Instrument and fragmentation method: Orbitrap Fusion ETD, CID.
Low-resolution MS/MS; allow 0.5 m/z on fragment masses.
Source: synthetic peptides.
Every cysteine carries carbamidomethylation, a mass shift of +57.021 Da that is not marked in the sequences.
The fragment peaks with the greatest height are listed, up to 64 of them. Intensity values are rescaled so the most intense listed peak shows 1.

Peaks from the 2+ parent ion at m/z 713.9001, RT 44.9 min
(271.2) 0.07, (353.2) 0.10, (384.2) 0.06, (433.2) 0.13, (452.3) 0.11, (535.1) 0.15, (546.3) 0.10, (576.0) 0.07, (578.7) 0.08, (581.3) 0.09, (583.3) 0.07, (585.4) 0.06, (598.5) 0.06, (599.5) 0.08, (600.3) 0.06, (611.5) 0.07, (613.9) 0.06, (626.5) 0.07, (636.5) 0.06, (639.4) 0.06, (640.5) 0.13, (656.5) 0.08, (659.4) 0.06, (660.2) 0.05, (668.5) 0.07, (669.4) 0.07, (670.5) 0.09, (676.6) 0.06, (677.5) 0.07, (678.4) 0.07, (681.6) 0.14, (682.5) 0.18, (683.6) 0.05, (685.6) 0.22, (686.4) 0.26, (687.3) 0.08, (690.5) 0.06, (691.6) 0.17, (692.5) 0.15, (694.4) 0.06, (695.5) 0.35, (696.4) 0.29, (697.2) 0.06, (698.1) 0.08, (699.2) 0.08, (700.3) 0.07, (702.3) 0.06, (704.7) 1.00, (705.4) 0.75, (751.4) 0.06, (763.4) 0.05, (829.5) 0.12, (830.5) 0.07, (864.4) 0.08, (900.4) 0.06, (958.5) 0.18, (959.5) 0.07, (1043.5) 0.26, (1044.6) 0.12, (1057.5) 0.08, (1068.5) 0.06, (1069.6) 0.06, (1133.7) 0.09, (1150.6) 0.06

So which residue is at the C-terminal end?
Glutamate, written E.

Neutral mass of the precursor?
(m/z − 1.00728) × 2 = 1425.786 Da.

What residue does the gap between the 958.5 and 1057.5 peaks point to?
Spacing 99.0 -> valine (V), residue mass 99.1.

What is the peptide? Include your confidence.
QQLVELGLLREE (prob. 99%)

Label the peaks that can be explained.
  353.2 b3-NH3
  433.2 y3
  452.3 b4-NH3
  546.3 y4
  581.3 b5-NH3
  598.5 b5
  640.5 b11(2+)
  659.4 y5
  694.4 b6-NH3
  704.7 parent-H2O(2+)
  751.4 b7-NH3
  829.5 y7
  830.5 y7+i
  864.4 b8-NH3
  958.5 y8
  959.5 y8+i
  1057.5 y9
  1133.7 b10-NH3
  1150.6 b10

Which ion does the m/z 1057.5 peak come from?
Peak m/z 1057.5 -> y9: the last 9 residues (VELGLLREE), charge 1+.

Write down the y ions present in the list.
y3, y4, y5, y7, y8 and y9.